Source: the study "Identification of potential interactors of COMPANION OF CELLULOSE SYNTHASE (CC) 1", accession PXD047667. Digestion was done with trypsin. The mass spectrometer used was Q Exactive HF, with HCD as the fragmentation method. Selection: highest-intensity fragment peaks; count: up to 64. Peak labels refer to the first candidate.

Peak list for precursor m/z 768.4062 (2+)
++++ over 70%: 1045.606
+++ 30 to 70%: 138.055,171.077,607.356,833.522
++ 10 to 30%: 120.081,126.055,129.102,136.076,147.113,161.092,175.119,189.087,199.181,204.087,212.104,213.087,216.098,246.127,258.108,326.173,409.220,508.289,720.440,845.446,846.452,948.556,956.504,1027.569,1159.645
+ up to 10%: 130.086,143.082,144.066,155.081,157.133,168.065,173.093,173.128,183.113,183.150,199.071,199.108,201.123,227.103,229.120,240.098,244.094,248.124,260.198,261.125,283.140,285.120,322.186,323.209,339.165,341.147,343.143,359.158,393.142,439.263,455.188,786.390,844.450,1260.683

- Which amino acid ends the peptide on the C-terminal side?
  Arginine (R).

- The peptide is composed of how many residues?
  Residue count: 14.

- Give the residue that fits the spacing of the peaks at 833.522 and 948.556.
  A gap of 115.034 fits aspartate (D), residue mass 115.027.

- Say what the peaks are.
  175.119  y1 +R
322.186  y2 +F
409.220  y3 +S
508.289  y4 +V
607.356  y5 +V
720.440  y6 +I
833.522  y7 +L
948.556  y8 +D
1045.606  y9 +P
1159.645  y10 +N
1260.683  y11 +T
189.087  b2 +TS
171.077  b2-H2O
258.108  b3-H2O
359.158  b4-H2O
161.092  a2
248.124  a3
201.123  DL-CO internal
212.104  NP internal
213.087  PD internal
216.098  TN internal
229.120  DL internal
326.173  PDL internal
120.081  imm. F

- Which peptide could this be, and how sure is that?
  TSSTNPDLIVVSFR
Assignment confidence: 99%